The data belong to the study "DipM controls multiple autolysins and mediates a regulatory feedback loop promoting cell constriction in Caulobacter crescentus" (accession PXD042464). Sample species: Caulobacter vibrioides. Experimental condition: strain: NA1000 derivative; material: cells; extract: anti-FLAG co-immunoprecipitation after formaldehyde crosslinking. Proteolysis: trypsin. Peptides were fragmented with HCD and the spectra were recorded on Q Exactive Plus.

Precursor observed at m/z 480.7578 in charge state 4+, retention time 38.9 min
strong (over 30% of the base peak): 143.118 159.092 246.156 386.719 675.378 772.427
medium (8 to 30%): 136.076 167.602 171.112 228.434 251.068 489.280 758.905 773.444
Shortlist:
  AVENALHGLGWPSVKDAR (0.90)
PTMs: none
Calculated monoisotopic mass: 1919.0013 Da
Mass error: +0.4 ppm
Backbone bonds with an ion: 5 of 17
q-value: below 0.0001
From protein: Phosphoribosylformylglycinamidine synthase subunit PurS (purS, A0A0H3CCH0)
Residues: 20-37
Species: Caulobacter vibrioides
Residues the ladder does not order: A1-V2, E3-W11, S13-V14, K15-D16, A17-R18
Ion assignments: 246.156 y2, 489.280 y4, 675.378 y6, 772.427 y7, 386.719 y7²⁺, 171.112 b2, 143.118 a2, 159.092 W immonium